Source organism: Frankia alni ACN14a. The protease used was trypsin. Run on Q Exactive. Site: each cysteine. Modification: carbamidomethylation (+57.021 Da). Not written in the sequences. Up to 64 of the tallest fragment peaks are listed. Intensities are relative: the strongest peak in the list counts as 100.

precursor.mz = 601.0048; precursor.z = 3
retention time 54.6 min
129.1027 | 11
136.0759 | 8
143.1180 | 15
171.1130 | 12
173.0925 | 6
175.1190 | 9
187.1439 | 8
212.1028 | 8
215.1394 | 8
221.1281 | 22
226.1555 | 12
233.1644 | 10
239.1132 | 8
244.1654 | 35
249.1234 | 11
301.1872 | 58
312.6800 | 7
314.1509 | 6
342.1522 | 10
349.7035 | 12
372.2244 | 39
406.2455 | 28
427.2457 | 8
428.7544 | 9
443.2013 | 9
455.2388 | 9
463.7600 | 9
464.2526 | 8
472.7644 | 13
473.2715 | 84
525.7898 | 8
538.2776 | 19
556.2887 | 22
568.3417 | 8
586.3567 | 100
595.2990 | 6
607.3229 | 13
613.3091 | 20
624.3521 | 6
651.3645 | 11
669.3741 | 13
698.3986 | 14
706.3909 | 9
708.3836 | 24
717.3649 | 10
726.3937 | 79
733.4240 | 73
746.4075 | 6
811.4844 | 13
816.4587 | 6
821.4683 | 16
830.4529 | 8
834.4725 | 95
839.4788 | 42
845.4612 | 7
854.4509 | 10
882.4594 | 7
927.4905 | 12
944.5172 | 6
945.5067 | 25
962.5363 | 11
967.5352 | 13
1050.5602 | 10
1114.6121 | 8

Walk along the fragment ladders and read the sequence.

A precursor at m/z 601.0048 with charge 3+ means a neutral mass of 1799.993 Da.

Take water plus a proton (19.018) as the start and read the y series from the C-terminus:
y2 244.1654: +225.1476 = a gap, perhaps K + P
y3 301.1872: +57.0218 = G
y4 372.2244: +71.0372 = A
y5 473.2715: +101.0471 = T
y6 586.3567: +113.0852 = L/I
y7 733.4240: +147.0673 = F
y8 834.4725: +101.0485 = T
y9 962.5363: +128.0638 = Q
Step from the final y ion to the whole peptide (MH+): 838.46 = a gap of unknown composition

b ladder, starting at 1.007 for a proton, read from the N-terminus:
b2 171.1130: +170.1057 = a gap, perhaps A + V, or G + L/I
b4 455.2388: +284.1258 = a gap, perhaps F + H
b5 556.2887: +101.0499 = T
b6 669.3741: +113.0854 = L/I
b7 726.3937: +57.0196 = G
b8 839.4788: +113.0851 = L/I
b9 967.5352: +128.0564 = Q

From these steps alone: <gap 170.1057><gap 284.1258>TLGLQTFLTAG<gap 225.1476>. Each L may be isoleucine.

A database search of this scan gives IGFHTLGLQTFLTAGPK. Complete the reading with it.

170.1057: IG, 170.106 by calculation
284.1258: FH, 284.127 by calculation
225.1476: PK, 225.148 by calculation
Whole peptide: calculated 1799.993 Da, measured 1799.993.

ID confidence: 0.99
What each peak is: y2 = 244.17; y3 = 301.19; y4 = 372.22; y5 = 473.27; y6 = 586.36; y7 = 733.42; y8 = 834.47; y9 = 962.54; b2 = 171.11; b4 = 455.24; b5 = 556.29; b6 = 669.37; b7 = 726.39; b8 = 839.48; b9 = 967.54; y1-H2O = 129.10; y2-H2O = 226.16; y6-H2O = 568.34; y8-H2O = 816.46; y9-H2O = 944.52; y9-NH3 = 945.51; y9-H2O^2 = 472.76; b5-H2O = 538.28; b6-H2O = 651.36; b7-H2O = 708.38; b8-H2O = 821.47; b10-H2O^2 = 525.79; b13-H2O^2 = 706.39; a2 = 143.12; a4 = 427.25; a7 = 698.40; a8 = 811.48; TA internal = 173.09; TL-CO internal = 187.14; TL internal = 215.14; TF-CO internal = 221.13; HT internal = 239.11; TF internal = 249.12; GFHT internal = 443.20